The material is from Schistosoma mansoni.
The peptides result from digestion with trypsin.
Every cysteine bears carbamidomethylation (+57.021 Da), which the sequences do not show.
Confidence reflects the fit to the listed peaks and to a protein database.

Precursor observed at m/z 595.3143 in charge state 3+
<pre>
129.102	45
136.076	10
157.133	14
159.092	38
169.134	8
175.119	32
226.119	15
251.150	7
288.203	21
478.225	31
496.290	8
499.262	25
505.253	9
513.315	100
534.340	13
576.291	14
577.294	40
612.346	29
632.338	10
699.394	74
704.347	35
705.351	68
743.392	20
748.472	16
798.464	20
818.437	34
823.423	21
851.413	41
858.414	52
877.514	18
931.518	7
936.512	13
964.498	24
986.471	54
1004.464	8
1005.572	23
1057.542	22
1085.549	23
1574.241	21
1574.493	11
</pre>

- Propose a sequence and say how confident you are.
  VRQDLMDQVWPQLR
Match confidence: near certain, 99%
Alternatives: -

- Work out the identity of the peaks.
  175.119 = y1 | 288.203 = y2 | 513.315 = y4 | 699.394 = y5 | 798.464 = y6 | 499.262 = b4 | 612.346 = b5 | 743.392 = b6 | 858.414 = b7 | 986.471 = b8 | 1085.549 = b9 | 496.290 = y4-NH3 | 1057.542 = a9 | 226.119 = int PQ | 159.092 = imm W

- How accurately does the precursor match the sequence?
  Using the theoretical m/z of 595.3139, one obtains an error of +0.6 ppm.

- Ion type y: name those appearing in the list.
  y1, y2, y4, y5 and y6.